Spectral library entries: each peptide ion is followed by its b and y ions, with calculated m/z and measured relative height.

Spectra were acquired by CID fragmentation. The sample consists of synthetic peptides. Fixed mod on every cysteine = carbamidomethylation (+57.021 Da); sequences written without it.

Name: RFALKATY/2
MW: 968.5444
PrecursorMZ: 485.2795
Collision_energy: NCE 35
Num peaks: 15
182.081 28 y1+
283.129 63 y2+
304.177 3 b2+
308.700 3 b5++
344.219 23 b6++
354.166 9 y3+
375.214 12 b3+
394.742 100 b7++
488.298 18 b4+
595.345 3 y5+
616.393 94 b5+
666.382 2 y6+
687.430 87 b6+
788.478 5 b7+
813.451 3 y7+

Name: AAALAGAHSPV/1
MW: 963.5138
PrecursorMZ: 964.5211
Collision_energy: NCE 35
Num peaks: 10
439.230 4 y4+
455.261 1 b6+
526.298 3 b7+
567.289 3 y6+
638.326 3 y7+
663.357 21 b8+
750.389 100 b9+
751.410 7 y8+
822.447 2 y9+
847.442 2 b10+

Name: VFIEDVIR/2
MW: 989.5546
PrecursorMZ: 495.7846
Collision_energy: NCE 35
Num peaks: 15
175.119 2 y1+
247.144 35 b2+
288.203 3 y2+
360.228 7 b3+
372.716 8 y6++
387.271 2 y3+
446.250 6 y7++
489.271 1 b4+
502.298 8 y4+
604.298 2 b5+
631.341 33 y5+
703.366 2 b6+
744.425 100 y6+
816.450 3 b7+
891.493 5 y7+

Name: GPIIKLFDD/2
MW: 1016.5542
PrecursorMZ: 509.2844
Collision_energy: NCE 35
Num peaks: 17
155.081 6 b2+
249.072 18 y2+
268.166 27 b3+
375.705 6 y6++
381.250 22 b4+
385.252 4 b7++
396.140 13 y3+
432.247 14 y7++
442.766 26 b8++
480.774 9 y8++
509.224 2 y4+
622.429 10 b6+
637.319 64 y5+
750.403 100 y6+
769.497 36 b7+
863.487 30 y7+
884.524 16 b8+

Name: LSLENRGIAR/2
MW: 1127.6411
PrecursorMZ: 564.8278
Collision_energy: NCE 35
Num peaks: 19
175.119 16 y1+
201.123 5 b2+
246.156 8 y2+
286.685 2 y5++
343.706 100 y6++
359.240 3 y3+
408.228 5 y7++
416.262 36 y4+
443.250 4 b4+
464.770 12 y8++
477.772 2 b9++
508.286 14 y9++
686.406 5 y6+
713.394 14 b6+
770.416 5 b7+
815.448 2 y7+
883.500 18 b8+
928.532 1 y8+
954.537 51 b9+

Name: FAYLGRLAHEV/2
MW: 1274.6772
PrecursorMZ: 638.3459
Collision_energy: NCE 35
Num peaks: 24
219.113 3 b2+
284.658 1 y5++
382.176 14 b3+
384.188 13 y3+
391.219 4 y7++
411.237 2 b7++
447.761 3 y8++
455.225 3 y4+
495.260 3 b4+
515.285 35 b9++
529.293 24 y9++
552.282 3 b5+
564.812 6 y10++
568.309 3 y5+
579.806 100 b10++
708.383 5 b6+
724.410 2 y6+
781.432 24 y7+
821.467 6 b7+
892.504 25 b8+
894.516 11 y8+
1029.563 24 b9+
1057.579 7 y9+
1128.616 1 y10+

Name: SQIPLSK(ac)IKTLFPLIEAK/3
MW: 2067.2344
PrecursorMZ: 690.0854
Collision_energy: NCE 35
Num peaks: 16
216.098 18 b2+
329.182 19 b3+
569.845 1 b10++
580.358 1 y10++
626.351 6 b6+
670.413 5 y6+
721.953 1 y12++
765.469 3 y13++
817.482 8 y7+
822.011 3 y14++
861.532 4 b15++
870.537 100 y15++
909.540 3 b8+
926.053 2 b16++
927.079 78 y16++
1031.614 4 y9+

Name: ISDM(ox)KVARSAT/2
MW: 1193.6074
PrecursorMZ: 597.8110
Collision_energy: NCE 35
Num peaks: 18
316.150 3 b3+
434.236 17 y4+
440.239 77 y8++
459.247 17 b8++
463.186 10 b4+
497.753 20 y9++
502.763 17 b9++
505.273 37 y5+
538.282 100 b10++
541.269 47 y10++
591.281 7 b5+
604.341 33 y6+
690.349 17 b6+
732.436 17 y7+
761.386 7 b7+
879.472 7 y8+
917.487 7 b8+
994.499 3 y9+

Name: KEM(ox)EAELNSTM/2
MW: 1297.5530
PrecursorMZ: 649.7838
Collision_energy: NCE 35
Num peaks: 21
251.106 28 y2+
303.134 7 b5++
338.138 15 y3+
405.180 4 b3+
452.181 24 y4+
481.218 17 b8++
524.734 22 b9++
534.223 24 b4+
565.265 63 y5+
575.258 87 b10++
605.260 63 b5+
694.308 35 y6+
734.303 100 b6+
765.345 11 y7+
847.387 89 b7+
894.387 7 y8+
961.430 74 b8+
1041.423 9 y9+
1048.462 57 b9+
1149.509 37 b10+
1170.465 4 y10+

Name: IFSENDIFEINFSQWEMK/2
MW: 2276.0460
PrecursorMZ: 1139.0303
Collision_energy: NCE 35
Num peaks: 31
407.196 2 y3+
591.277 2 b5+
591.784 2 y9++
593.275 16 y4+
706.304 7 b6+
721.334 9 y5+
729.840 2 y11++
808.366 31 y6+
819.388 11 b7+
843.895 1 y13++
900.917 4 y14++
955.434 19 y7+
965.438 5 y15++
966.457 8 b8+
1008.954 14 y16++
1069.477 100 y8+
1082.488 6 y17++
1095.499 20 b9+
1182.561 45 y9+
1208.583 24 b10+
1311.604 48 y10+
1322.626 11 b11+
1458.672 82 y11+
1469.695 15 b12+
1556.727 3 b13+
1571.756 14 y12+
1684.785 5 b14+
1686.783 8 y13+
1800.826 6 y14+
1870.865 4 b15+
1999.907 4 b16+

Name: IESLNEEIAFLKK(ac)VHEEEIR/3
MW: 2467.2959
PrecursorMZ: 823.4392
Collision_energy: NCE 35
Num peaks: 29
243.134 2 b2+
288.203 4 y2+
330.166 2 b3+
406.698 2 y6++
417.246 1 y3+
541.285 2 y8++
546.288 2 y4+
605.333 3 y9++
661.875 3 y10++
675.331 2 y5+
686.336 1 b6+
735.409 6 y11++
770.928 7 y12++
812.390 11 y6+
827.470 1 y13++
891.991 7 y14++
897.493 2 b15++
911.458 3 y7+
956.512 13 y15++
962.015 1 b16++
1013.534 34 y16++
1026.536 2 b17++
1070.076 14 y17++
1081.564 3 y8+
1091.057 17 b18++
1113.592 100 y18++
1147.599 1 b19++
1178.113 14 y19++
1209.659 1 y9+

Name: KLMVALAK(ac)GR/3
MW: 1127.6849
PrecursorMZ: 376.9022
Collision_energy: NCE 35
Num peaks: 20
201.627 9 y3++
232.140 54 y2+
236.651 43 b4++
242.186 3 b2+
272.170 11 b5++
293.687 59 y5++
328.712 51 b6++
364.230 64 b7++
402.246 70 y3+
444.260 1 y8++
449.283 54 b8++
472.295 22 b4+
473.283 100 y4+
477.794 1 b9++
500.802 3 y9++
543.332 91 b5+
586.367 16 y5+
656.416 39 b6+
657.404 10 y6+
727.453 3 b7+

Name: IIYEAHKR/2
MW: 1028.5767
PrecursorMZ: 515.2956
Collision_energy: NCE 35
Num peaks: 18
175.119 13 y1+
227.175 15 b2+
256.159 1 y4++
303.214 7 y2+
320.680 1 y5++
364.192 1 b6++
390.239 3 b3+
402.212 100 y6++
428.240 2 b7++
440.273 15 y3+
458.754 40 y7++
511.310 9 y4+
590.318 3 b5+
640.353 21 y5+
727.377 5 b6+
803.416 93 y6+
855.472 15 b7+
916.500 3 y7+